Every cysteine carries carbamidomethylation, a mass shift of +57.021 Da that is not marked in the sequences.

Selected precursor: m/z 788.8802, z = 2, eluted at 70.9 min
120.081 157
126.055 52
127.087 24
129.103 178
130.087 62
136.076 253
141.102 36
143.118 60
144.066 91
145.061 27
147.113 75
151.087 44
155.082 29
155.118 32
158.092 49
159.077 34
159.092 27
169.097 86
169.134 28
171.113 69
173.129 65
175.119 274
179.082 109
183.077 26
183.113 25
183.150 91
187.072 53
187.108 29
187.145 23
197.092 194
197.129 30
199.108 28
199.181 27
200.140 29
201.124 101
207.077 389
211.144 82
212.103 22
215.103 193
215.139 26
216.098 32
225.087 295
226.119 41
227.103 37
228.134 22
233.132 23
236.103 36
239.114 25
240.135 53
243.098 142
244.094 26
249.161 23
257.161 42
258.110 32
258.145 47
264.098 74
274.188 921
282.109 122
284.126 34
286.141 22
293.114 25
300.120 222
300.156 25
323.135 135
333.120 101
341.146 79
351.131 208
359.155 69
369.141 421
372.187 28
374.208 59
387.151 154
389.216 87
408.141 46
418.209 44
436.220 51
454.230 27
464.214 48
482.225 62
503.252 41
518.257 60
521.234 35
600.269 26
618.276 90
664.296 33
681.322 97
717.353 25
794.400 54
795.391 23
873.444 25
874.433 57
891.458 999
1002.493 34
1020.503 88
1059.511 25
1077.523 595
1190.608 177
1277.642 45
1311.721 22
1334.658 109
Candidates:
1. [+42.0106]-EAGSLGEPLYEDVR	80%
Neutral mass: 1575.746 Da
Peak labels: immonium Y 136.076; internal LG-CO 143.118; a1+ 144.066; internal GS 145.061; y1-NH3+ 158.092; internal GE-CO 159.077; internal LG 171.113; internal SL-CO 173.129; y1+ 175.119; internal SL-H2O 183.113; internal PL-CO 183.150; internal GE 187.072; internal EP-CO 199.108; internal SL 201.124; internal PL 211.144; a2+ 215.103; internal AGS 216.098; b2-H2O+ 225.087; internal EP 227.103; internal GSL-H2O 240.135; b2+ 243.098; y2-NH3+ 257.161; internal GSL 258.145; y2+ 274.188; b3-H2O+ 282.109; internal GEP 284.126; internal YE 293.114; b3+ 300.120; internal LGE 300.156; a4+ 359.155; b4-H2O+ 369.141; y3-NH3+ 372.187; internal PLY 374.208; b4+ 387.151; y3+ 389.216; internal YED 408.141; b5-H2O+ 482.225; internal EPLY 503.252; y4+ 518.257; internal PLYED 618.276; y5-NH3+ 664.296; y5+ 681.322; y6+ 794.400; y7-H2O+ 873.444; y7-NH3+ 874.433; y7+ 891.458; y8-H2O+ 1002.493; y8+ 1020.503; b10+ 1059.511; y9+ 1077.523; y10+ 1190.608; y11+ 1277.642; y12+ 1334.658

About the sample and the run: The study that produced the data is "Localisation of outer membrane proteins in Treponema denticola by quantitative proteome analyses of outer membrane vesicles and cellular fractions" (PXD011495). Taxonomy: Treponema denticola ATCC 35405. Conditions of this sample: strain: ATCC 35405. The protease used was trypsin. Instrument: Q Exactive; fragmentation: HCD.